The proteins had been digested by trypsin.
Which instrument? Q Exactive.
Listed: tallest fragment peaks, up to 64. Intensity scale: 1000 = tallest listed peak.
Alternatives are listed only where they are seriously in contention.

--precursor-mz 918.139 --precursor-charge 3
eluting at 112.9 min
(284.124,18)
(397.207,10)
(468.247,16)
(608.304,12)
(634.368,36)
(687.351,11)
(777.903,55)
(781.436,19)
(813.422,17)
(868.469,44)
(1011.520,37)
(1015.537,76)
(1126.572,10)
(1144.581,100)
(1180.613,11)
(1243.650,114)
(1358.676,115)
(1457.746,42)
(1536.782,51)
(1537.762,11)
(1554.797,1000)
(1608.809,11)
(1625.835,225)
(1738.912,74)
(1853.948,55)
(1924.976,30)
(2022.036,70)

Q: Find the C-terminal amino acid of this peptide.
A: Arginine, R.

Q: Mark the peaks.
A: 284.12: internal-PAD, 397.21: internal-PADL, 468.25: internal-PADLA, 634.37: y5, 777.90: y13(2+), 781.44: y6, 813.42: y14(2+), 868.47: y7, 1011.52: y18(2+), 1015.54: y8, 1126.57: y9-H2O, 1144.58: y9, 1180.61: b13-H2O, 1243.65: y10, 1358.68: y11, 1457.75: y12, 1536.78: y13-H2O, 1537.76: y13-NH3, 1554.80: y13, 1625.84: y14, 1738.91: y15, 1853.95: y16, 1924.98: y17, 2022.04: y18

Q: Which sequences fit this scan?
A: MVTGALGTPADLAPVDVEFSFPKFSR, very strong

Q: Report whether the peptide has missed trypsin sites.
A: Uncut after K23; total 1.